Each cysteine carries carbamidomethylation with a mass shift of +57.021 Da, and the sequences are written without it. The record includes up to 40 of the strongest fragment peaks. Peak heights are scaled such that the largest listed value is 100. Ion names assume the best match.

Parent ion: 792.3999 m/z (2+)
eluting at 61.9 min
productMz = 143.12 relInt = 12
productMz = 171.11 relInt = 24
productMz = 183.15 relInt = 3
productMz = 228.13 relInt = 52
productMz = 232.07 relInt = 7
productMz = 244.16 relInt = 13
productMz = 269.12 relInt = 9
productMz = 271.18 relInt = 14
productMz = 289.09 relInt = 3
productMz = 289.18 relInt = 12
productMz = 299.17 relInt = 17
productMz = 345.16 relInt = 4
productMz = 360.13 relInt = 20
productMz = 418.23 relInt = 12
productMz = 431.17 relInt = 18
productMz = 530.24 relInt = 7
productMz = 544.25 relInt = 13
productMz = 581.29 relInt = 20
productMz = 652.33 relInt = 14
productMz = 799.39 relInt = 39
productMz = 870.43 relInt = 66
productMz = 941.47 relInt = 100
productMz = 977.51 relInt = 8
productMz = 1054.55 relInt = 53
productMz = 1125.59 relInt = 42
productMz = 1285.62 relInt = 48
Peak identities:
289.18: y3 +AAK
418.23: y4 +E
581.29: y5 +Y
652.33: y6 +A
799.39: y7 +F
870.43: y8 +A
941.47: y9 +A
1054.55: y10 +L
1125.59: y11 +A
1285.62: y12 +C
171.11: b2 +VA
228.13: b3 +G
299.17: b4 +A
530.24: b6 +CA
271.18: y3-H2O
143.12: a2
232.07: internal AC
289.09: internal GAC
345.16: internal CAL
360.13: internal AGAC
Likeliest peptide: VAGACALAAFAYEAAK (secure)
PTMs: only the fixed ones
Elemental formula: C71H110N18O21S
Precursor error: +2.5 ppm
Backbone bonds with an ion: 12 of 15
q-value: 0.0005

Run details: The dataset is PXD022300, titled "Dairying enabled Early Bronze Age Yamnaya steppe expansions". The sample: organism: Homo sapiens; material: dental calculus (ancient). Digestion enzyme: trypsin. MS instrument: Q Exactive HF.